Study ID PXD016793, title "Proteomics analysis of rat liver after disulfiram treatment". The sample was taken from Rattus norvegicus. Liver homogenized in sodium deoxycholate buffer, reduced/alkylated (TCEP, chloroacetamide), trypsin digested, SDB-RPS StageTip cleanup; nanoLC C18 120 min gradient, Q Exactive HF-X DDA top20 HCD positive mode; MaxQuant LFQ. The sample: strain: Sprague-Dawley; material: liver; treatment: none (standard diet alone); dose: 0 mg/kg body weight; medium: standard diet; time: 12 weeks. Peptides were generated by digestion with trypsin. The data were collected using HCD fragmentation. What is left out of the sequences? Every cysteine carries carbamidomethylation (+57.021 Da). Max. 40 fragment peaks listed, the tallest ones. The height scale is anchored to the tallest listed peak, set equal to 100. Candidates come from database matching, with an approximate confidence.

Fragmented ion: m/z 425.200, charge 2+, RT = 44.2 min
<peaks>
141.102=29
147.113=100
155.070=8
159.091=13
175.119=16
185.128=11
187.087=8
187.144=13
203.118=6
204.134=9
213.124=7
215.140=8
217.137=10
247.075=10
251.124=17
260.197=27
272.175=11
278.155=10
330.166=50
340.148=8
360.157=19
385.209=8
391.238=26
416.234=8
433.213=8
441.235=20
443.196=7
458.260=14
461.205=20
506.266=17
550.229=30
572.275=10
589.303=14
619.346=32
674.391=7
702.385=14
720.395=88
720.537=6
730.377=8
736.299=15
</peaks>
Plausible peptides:
#1 LWGCEGK: 0.95
PTMs: only the fixed ones | Molecular formula: C37H56N10O11S | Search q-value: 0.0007 | Protein: Alanine--glyoxylate aminotransferase (Agxt, P09139) | Order not shown by the fragments: G3-E5
Peaks accounted for: 147.113 = y1, 159.091 = imm. W, 204.134 = y2, 272.175 = a2, 550.229 = y5, 736.299 = y6